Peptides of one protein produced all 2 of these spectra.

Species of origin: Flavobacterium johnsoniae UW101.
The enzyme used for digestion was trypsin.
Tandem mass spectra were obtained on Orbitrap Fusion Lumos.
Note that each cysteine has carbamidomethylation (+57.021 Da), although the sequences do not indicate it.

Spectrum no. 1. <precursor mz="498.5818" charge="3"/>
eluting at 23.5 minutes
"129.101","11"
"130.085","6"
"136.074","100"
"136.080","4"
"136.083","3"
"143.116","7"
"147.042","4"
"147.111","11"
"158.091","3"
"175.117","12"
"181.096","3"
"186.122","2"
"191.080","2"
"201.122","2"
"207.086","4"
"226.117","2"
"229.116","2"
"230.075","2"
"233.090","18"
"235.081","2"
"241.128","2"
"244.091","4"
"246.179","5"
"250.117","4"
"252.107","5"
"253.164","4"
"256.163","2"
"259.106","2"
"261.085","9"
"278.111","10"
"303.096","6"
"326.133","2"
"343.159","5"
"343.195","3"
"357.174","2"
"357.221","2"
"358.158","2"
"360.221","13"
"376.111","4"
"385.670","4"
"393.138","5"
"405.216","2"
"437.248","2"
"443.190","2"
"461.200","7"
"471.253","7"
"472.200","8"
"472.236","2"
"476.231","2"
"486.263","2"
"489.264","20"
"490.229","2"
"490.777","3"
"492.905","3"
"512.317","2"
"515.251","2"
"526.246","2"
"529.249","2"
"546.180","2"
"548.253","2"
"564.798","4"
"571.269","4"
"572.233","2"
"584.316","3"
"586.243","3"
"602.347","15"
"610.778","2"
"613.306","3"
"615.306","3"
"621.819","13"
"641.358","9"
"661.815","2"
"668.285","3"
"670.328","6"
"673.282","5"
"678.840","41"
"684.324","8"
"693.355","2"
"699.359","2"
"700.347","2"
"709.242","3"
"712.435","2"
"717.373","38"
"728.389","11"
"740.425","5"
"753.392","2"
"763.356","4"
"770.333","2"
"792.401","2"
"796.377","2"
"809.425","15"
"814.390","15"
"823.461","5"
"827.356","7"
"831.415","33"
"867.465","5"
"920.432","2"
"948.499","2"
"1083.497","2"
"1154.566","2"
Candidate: HNNYRPQFYVR
Reliability: secure, 99%
Peak labels: 136.07 -> imm Y; 678.84 -> y(10)^2+; 809.43 -> y(6); 621.82 -> y(9)^2+; 175.12 -> y(1); 670.33 -> y(10)-NH3^2+; 343.16 -> b(5)^2+; 252.11 -> b(2); 564.80 -> y(8)^2+; 158.09 -> y(1)-NH3; 613.31 -> y(9)-NH3^2+; 492.91 -> precursor-NH3^3+; 584.32 -> y(4); 668.29 -> b(5)-NH3; 948.50 -> y(7)-NH3; 235.08 -> b(2)-NH3; 529.25 -> b(8)^2+; 548.25 -> internal NNYR; 610.78 -> b(9)^2+; 437.25 -> y(3); 405.22 -> y(6)^2+; 792.40 -> y(6)-NH3

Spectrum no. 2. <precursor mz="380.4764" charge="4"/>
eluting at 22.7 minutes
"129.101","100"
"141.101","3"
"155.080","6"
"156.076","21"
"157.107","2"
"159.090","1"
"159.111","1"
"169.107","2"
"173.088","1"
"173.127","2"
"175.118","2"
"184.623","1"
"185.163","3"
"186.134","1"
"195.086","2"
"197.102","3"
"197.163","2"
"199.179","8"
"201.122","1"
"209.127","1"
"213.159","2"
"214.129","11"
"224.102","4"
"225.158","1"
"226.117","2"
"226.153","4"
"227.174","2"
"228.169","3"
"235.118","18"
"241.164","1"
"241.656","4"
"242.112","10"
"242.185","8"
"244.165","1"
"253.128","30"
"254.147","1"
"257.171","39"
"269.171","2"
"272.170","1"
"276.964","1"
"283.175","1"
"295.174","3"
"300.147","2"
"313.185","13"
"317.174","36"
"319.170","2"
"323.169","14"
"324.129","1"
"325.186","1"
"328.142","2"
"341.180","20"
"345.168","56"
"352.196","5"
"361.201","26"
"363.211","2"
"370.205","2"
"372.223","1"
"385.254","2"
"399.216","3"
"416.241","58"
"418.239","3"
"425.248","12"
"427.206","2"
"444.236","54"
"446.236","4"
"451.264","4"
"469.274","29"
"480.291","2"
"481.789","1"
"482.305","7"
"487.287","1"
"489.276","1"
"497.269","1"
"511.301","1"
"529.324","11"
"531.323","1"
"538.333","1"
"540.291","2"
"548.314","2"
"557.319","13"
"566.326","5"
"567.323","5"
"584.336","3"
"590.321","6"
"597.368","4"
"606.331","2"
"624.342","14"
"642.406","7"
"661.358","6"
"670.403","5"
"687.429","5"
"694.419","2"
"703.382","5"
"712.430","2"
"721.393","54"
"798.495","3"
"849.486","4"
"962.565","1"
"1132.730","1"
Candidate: RGMVIIKPGSVKPH
Reliability: secure, 99%
Peak labels: 416.24 -> y(8)-H2O^2+; 345.17 -> b(3); 721.39 -> y(7); 444.24 -> b(4); 317.17 -> a(3); 253.13 -> y(2); 469.27 -> internal PGSVK; 361.20 -> y(7)^2+; 156.08 -> y(1); 341.18 -> internal PGSV; 235.12 -> y(2)-H2O; 624.34 -> y(6); 557.32 -> b(5); 425.25 -> y(8)^2+; 529.32 -> y(10)-H2O^2+; 214.13 -> b(2); 242.11 -> internal PGS; 242.19 -> internal IK; 199.18 -> internal II-CO; 642.41 -> a(6); 155.08 -> internal PG; 567.32 -> y(5); 352.20 -> y(7)-H2O^2+; 670.40 -> b(6); 703.38 -> y(7)-H2O; 566.33 -> internal PGSVKP; 849.49 -> y(8); 226.15 -> internal KP; 224.10 -> internal PGS-H2O; 197.10 -> b(2)-NH3; 798.50 -> b(7); 228.17 -> internal VK; 185.16 -> internal VI-CO; 427.21 -> b(4)-NH3; 480.29 -> y(4); 363.21 -> y(3)-H2O; 606.33 -> y(6)-H2O; 213.16 -> internal VI; 328.14 -> b(3)-NH3; 540.29 -> b(5)-NH3; 370.21 -> internal KPGS; 227.17 -> internal II; 481.79 -> y(9)^2+; 173.09 -> b(3)^2+; 186.13 -> a(2); 511.30 -> b(10)-H2O^2+; 538.33 -> y(10)^2+; 372.22 -> internal GSVK; 962.57 -> y(9); 283.18 -> internal KPG

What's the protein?
Elongation factor Tu (tuf, A5FIJ9).

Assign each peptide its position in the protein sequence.
RGMVIIKPGSVKPH (290-303), HNNYRPQFYVR (325-335).

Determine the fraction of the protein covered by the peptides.
They account for 25 of the protein's 395 residues (6%).